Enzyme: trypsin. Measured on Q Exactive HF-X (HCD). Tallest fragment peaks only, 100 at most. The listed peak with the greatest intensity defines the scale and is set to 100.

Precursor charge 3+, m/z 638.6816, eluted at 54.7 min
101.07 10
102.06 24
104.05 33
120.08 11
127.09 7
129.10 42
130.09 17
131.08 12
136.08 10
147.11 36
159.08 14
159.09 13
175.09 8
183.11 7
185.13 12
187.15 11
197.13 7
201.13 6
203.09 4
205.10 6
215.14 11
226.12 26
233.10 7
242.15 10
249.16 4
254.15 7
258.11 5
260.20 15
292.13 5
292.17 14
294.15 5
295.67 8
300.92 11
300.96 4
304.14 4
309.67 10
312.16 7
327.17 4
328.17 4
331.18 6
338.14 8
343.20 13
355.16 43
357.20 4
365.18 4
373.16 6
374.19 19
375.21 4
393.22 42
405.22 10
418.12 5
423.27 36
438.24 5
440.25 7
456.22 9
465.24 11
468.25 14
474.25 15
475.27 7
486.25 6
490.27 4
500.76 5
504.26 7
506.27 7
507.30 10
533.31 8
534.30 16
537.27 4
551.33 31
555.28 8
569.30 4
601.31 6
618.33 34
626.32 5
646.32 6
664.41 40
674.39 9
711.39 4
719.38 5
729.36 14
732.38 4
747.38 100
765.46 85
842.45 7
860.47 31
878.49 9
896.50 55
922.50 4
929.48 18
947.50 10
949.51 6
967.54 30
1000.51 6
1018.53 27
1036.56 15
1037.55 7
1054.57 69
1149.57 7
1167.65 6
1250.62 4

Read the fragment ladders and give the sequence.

The uncharged mass of the precursor at m/z 638.6816 (3+) is 1913.023 Da.

y ladder, read from the C-terminal end, beginning with water plus a proton (19.018):
y1 147.11: +128.09 = K
y2 260.20: +113.09 = L/I
y3 423.27: +163.07 = Y
y4 551.33: +128.06 = Q
y5 664.41: +113.08 = L/I
y6 765.46: +101.05 = T
y7 896.50: +131.04 = M
y8 967.54: +71.04 = A
y9 1054.57: +87.03 = S
y10 1167.65: +113.08 = L/I
Taking the last y ion from MH+ leaves 746.38 = a stretch of undetermined residues

The b ions, taken from the N-terminus, build up from a proton (1.007):
b2 292.17: +291.16 = possibly K + Y
b3 393.22: +101.05 = T
b4 490.27: +97.05 = P
b5 618.33: +128.06 = Q
b6 747.38: +129.05 = E
b7 860.47: +113.09 = L/I
b8 947.50: +87.03 = S
b9 1018.53: +71.03 = A
b10 1149.57: +131.04 = M
b11 1250.62: +101.05 = T

That gives (291.16 Da)TPQELSAMTLQYLK; these steps do not settle the rest. L stands for leucine or isoleucine, which have the same mass.

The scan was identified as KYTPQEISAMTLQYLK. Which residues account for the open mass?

291.16 Da is KY, whose residues add up to 291.158.
Its calculated mass is 1912.997 Da, and the precursor gives 1913.023.

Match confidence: 0.99
Fragment annotation: 147.11: y1; 260.20: y2; 423.27: y3; 551.33: y4; 664.41: y5; 765.46: y6; 896.50: y7; 967.54: y8; 1054.57: y9; 1167.65: y10; 292.17: b2; 393.22: b3; 490.27: b4; 618.33: b5; 309.67: b5++; 747.38: b6; 374.19: b6++; 860.47: b7; 947.50: b8; 474.25: b8++; 1018.53: b9; 1149.57: b10; 1250.62: b11; 129.10: y1-H2O; 130.09: y1-NH3; 533.31: y4-H2O; 534.30: y4-NH3; 878.49: y7-H2O; 475.27: y8-H2O++; 1036.56: y9-H2O; 1037.55: y9-NH3; 375.21: b3-H2O; 601.31: b5-NH3; 729.36: b6-H2O; 365.18: b6-H2O++; 842.45: b7-H2O; 929.48: b8-H2O; 465.24: b8-H2O++; 1000.51: b9-H2O; 500.76: b9-H2O++; 719.38: a6; 131.08: int SA-CO; 159.08: int SA; 175.09: int AM-CO; 183.11: int IS-H2O; 187.15: int TL-CO; 197.13: int TL-H2O; 201.13: int IS; 203.09: int AM; 205.10: int MT-CO; 215.14: int TL; 226.12: int PQ; 233.10: int MT; 242.15: int LQ; 258.11: int QE; 292.13: int QY; 304.14: int AMT; 327.17: int TPQ; 343.20: int TLQ; 355.16: int PQE; 405.22: int LQY; 456.22: int TPQE; 468.25: int PQEI; 506.27: int TLQY; 555.28: int PQEIS; 101.07: imm. Q; 102.06: imm. E; 104.05: imm. M; 136.08: imm. Y